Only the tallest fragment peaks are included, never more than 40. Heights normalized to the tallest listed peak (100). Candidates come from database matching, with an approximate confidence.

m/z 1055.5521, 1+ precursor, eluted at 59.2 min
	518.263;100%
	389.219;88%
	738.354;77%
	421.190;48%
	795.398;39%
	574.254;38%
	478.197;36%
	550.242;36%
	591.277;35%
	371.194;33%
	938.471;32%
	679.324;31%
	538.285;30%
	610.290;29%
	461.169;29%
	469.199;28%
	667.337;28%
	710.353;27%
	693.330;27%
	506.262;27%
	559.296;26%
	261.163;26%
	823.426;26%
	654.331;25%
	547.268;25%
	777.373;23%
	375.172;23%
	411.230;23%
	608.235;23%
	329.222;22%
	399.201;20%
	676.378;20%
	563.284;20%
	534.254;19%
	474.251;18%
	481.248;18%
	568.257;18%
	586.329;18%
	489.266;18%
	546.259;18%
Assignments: b2 261.163, internal LQE 371.194, b3 389.219, internal QEYG 478.197, b4 518.263, internal LQEY 534.254, y5 538.285, y6 667.337, a6 710.353, b6 738.354, y7 795.398, b8 938.471
Likeliest peptide: FLQEYGLSV (secure, 99%)
PTMs: none | Formula: C50H74N10O15 | Monoisotopic mass: 1054.5335 Da | Mass error: +10.7 ppm | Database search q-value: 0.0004 | From protein: NEDD8-activating enzyme E1 regulatory subunit (NAE1, Q13564) | Organism: Homo sapiens | Precursor neutral mass: 1054.545 Da | Residues the ladder does not order: F1-L2, Y5-G6, L7-S8

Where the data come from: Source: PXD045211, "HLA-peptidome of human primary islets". The analysed material came from Homo sapiens. Experimental condition: material: pancreatic islets; clinical group: non-diabetic donor; treatment: none (untreated); extract: HLA class I-bound peptides (W6/32 immunoprecipitation). There was no protease digestion in this experiment. The instrument was timsTOF SCP.